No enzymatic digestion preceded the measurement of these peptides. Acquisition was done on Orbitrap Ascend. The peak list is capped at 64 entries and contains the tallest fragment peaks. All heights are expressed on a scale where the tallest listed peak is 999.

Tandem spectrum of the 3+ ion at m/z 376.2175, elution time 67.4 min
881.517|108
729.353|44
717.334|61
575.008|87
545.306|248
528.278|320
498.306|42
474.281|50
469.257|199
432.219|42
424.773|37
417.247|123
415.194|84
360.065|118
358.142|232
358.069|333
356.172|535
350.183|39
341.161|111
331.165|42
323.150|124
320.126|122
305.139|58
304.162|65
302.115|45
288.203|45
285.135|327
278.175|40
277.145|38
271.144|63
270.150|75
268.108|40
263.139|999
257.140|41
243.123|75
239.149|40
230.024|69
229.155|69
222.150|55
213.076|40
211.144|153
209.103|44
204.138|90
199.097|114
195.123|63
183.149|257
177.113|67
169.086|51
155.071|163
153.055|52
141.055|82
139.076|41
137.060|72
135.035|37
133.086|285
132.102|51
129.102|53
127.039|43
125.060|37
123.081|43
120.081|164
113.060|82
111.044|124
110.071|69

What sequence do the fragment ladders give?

The uncharged mass of the precursor at m/z 376.2175 (3+) is 1125.631 Da.

y fragments, read from the C-terminus, starting with one water and one proton (19.018):
y1 132.102: +113.084 = L/I
y2 288.203: +156.101 = R
y3 417.247: +129.044 = E
y4 545.306: +128.059 = Q
From the last y ion up to MH+: 581.33 = a gap, left open

b series (read from the N-terminus; start 1.007, a proton):
b2 285.135: +284.128 = possibly F + H (order not shown)
b3 356.172: +71.037 = A
b4 469.257: +113.085 = L/I

b 469.257 plus y 545.306 differs from the neutral mass plus two protons by 113.08 = L/I

Partial sequence: [gap 284.128]ALLQERL. I and L are not distinguished.

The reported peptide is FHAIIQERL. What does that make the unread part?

- FH: calculated 284.127, observed 284.128
Whole peptide: calculated 1125.629 Da, measured 1125.631.

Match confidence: 99%
Labelled peaks: b3+ at 356.172, b2+ at 285.135, y4-NH3+ at 528.278, y4+ at 545.306, b4+ at 469.257, imm. F at 120.081, y3+ at 417.247, imm. H at 110.071, y1+ at 132.102, y2+ at 288.203, a2+ at 257.140